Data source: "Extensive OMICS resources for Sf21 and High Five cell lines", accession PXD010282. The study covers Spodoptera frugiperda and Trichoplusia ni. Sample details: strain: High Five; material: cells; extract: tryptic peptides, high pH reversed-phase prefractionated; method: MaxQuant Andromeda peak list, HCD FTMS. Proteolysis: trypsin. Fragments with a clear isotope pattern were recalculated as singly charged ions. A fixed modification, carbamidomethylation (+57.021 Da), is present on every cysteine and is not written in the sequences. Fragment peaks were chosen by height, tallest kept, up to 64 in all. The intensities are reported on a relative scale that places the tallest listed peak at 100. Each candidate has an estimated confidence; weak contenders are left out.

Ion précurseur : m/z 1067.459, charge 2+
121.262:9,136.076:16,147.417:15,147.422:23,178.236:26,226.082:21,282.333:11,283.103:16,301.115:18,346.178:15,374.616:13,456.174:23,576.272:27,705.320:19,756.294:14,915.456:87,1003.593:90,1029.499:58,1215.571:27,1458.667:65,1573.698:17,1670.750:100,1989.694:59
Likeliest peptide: ENGYPDGGEWNPLETEGNR
Reliability: 0.99
Competing matches: n/a
Mods: none
Chemical formula: C90H128N26O35
Calculated monoisotopic mass: 2132.9035 Da
Intensity explained: 66%
Cleavages seen: 10 of 18
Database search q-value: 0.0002
Peak annotations: 346.178: y3; 576.272: y5; 705.320: y6; 915.456: y8; 1029.499: y9; 1215.571: y10; 1458.667: y13; 1573.698: y14; 1670.750: y15; 301.115: b3; 226.082: b2-H2O; 283.103: b3-H2O; 456.174: int(PDGGE); 136.076: imm. Y